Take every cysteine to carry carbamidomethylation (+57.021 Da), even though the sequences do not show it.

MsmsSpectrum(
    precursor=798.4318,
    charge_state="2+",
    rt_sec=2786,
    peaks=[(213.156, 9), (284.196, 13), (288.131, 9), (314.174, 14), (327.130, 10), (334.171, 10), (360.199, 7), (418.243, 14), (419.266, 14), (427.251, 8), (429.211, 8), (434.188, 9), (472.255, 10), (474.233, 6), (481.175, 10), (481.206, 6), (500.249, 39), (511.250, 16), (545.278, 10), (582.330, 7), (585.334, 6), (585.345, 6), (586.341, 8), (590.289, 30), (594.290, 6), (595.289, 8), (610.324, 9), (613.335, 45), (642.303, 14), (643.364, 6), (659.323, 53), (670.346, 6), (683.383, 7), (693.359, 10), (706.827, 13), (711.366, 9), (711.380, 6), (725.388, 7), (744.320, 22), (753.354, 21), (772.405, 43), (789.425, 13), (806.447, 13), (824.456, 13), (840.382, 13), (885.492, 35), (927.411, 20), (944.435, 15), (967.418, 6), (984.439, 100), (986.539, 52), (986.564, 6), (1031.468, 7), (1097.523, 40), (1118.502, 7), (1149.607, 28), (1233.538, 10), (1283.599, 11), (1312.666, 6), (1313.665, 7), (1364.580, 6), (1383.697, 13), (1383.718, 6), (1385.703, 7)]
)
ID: unidentified
Neutral mass: 1594.849 Da

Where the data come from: Sample origin: Candidatus Lokiarchaeum ossiferum. Digestion protease: trypsin. Source instrument: timsTOF HT.